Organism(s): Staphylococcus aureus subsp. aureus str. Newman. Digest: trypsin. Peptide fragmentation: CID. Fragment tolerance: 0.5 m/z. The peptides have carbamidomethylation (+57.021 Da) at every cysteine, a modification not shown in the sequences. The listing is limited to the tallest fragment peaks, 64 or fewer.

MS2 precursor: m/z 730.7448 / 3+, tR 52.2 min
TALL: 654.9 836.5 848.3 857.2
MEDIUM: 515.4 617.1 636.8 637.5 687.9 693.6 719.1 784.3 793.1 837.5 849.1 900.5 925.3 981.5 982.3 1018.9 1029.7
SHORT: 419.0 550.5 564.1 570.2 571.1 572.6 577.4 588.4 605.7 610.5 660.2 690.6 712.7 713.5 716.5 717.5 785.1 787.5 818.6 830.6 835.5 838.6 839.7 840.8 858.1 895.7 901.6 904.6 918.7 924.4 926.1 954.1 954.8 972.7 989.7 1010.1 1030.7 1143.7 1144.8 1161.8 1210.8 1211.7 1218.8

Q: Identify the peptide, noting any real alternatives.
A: EVLK[Label:13C(6)15N(2)]QQALNEGK[Label:13C(6)15N(2)]PENIVEK[Label:13C(6)15N(2)]
Confidence in the match: 0.99

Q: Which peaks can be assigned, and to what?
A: 836.5 (y7); 857.2 (y15^2); 848.3 (b15^2); 654.9 (y17^3); 837.5 (y7 isotope); 925.3 (y16^2); 793.1 (y14^2); 617.1 (y16^3); 981.5 (y17^2); 1018.9 (b18^2); 515.4 (y9^2); 687.9 (y18^3); 1029.7 (y9); 784.3 (y14-H2O^2); 900.5 (b8-H2O); 636.8 (y11^2 or b17^3); 693.6 (y12^2); 610.5 (y5); 588.4 (b5-H2O); 954.1 (b17^2); 904.6 (b16^2); 716.5 (b6-H2O); 787.5 (b7-H2O); 918.7 (b8); 1030.7 (y9 isotope); 818.6 (y7-H2O); 1218.8 (b11); 1161.8 (b10)

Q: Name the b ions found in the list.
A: b8, b10, b11, b15, b16, b17 and b18.

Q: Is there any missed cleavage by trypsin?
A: None.